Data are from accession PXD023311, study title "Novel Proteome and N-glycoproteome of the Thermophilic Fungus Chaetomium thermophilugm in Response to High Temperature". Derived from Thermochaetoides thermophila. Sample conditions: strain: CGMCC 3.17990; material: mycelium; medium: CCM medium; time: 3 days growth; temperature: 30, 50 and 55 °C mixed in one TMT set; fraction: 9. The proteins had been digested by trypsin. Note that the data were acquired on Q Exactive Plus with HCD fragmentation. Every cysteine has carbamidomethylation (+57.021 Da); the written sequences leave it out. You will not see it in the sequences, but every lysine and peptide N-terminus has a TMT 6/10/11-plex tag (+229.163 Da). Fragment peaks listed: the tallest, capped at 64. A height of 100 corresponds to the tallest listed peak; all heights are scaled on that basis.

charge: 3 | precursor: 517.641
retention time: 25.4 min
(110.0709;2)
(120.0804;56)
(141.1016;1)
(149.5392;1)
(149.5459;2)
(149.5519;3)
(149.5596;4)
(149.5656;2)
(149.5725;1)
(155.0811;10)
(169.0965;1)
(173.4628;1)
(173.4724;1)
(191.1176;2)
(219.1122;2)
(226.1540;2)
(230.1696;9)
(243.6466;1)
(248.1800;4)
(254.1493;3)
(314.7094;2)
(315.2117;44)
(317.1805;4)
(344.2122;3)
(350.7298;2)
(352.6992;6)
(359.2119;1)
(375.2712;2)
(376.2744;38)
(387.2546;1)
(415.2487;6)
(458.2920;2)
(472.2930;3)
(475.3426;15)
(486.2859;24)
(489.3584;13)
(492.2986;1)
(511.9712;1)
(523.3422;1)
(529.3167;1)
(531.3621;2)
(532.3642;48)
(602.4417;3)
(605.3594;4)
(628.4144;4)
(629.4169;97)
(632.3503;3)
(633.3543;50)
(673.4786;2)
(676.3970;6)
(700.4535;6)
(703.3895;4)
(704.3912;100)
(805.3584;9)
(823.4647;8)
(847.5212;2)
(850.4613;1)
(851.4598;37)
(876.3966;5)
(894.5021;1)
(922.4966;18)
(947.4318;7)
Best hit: NAAFAFAPGVK, 99%
PTMs: only the fixed ones
Formula: C68[13C]8H117N15[15N]2O17
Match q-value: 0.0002
Precursor neutral mass: 1549.901 Da
Stretches of unproven order: none
Fragment ions:
120.0804: Imm-F
141.1016: int. AP-CO
155.0811: int. PG
169.0965: int. AP
191.1176: int. AF-CO
219.1122: int. AF
230.1696: tag ion
254.1493: int. PGV
315.2117: y4^2
344.2122: b1
350.7298: y5^2
376.2744: y1
387.2546: a2
415.2487: b2
458.2920: a3
475.3426: y2
486.2859: b3
532.3642: y3
605.3594: a4
629.4169: y4
633.3543: b4
676.3970: a5
700.4535: y5
704.3912: b5
823.4647: a6
847.5212: y6
851.4598: b6
894.5021: a7
922.4966: b7